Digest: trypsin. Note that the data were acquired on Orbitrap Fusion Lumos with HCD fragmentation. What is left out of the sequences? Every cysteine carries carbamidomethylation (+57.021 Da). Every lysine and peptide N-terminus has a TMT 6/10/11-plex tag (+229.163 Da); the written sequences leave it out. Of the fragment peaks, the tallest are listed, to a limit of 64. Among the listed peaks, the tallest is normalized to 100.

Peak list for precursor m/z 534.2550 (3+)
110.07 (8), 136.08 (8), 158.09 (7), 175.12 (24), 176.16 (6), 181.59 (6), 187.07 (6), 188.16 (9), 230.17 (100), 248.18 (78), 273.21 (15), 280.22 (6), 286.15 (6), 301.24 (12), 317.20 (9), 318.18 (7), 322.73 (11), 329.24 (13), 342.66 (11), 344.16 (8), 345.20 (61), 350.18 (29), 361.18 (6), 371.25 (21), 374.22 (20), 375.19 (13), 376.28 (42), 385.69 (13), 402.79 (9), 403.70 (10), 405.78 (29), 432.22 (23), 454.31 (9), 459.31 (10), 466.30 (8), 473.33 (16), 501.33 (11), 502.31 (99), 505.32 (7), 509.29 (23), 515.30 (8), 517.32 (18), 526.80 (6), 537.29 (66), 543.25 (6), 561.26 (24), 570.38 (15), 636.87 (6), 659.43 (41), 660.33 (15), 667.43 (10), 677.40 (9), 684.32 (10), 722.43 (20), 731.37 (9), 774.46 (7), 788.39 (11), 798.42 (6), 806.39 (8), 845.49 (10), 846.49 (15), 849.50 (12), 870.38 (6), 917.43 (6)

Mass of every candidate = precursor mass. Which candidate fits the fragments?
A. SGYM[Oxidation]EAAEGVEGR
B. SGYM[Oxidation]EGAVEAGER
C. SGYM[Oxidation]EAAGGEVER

B, i.e. SGYM[Oxidation]EGAVEAGER.

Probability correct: 0.99
Fragment ions:
136.08: immonium Y
158.09: y1-NH3
175.12: y1
230.17: cleaved tag
317.20: b1
344.16: y3-NH3
361.18: y3
374.22: b2
385.69: y8-H2O++
432.22: y4
509.29: a3
537.29: b3
543.25: y5-H2O
561.26: y5
660.33: y6
684.32: b4
731.37: y7
788.39: y8
806.39: b6-CH4SO
870.38: b6
917.43: y9